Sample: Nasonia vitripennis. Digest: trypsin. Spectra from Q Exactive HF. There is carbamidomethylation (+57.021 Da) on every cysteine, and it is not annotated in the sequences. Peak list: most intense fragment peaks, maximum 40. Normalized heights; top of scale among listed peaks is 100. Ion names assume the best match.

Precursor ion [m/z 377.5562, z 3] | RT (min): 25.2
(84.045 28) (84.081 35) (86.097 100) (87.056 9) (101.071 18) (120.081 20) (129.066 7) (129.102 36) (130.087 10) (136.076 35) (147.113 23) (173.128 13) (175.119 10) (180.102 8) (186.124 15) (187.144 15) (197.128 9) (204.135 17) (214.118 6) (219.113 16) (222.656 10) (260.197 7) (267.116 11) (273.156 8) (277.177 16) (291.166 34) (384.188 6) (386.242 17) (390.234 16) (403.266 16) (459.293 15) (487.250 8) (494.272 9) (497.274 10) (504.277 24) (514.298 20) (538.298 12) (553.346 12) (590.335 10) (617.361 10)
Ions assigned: 84.045 -> immonium Q-NH3; 84.081 -> immonium K-NH3; 86.097 -> immonium L/I; 87.056 -> immonium N; 101.071 -> immonium Q; 129.102 -> y1-H2O; 130.087 -> y1-NH3; 147.113 -> y1; 186.124 -> y2-H2O; 204.135 -> y2; 214.118 -> internal NV; 273.156 -> b3; 291.166 -> y3; 386.242 -> b4; 390.234 -> y4; 487.250 -> y5-NH3; 497.274 -> b5-NH3; 504.277 -> y5; 514.298 -> b5; 617.361 -> y6
Suggested sequence: KSGLQINVSGK
Conf.: 99%
Molecular formula: C48H87N15O16
Monoisotopic mass: 1129.6455 Da
Share of listed intensity explained: 63%
Backbone bonds with an ion: 8 of 10
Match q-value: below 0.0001
From protein: Catalase (A0A7M7QCG1)
Order taken from the database: K1-G3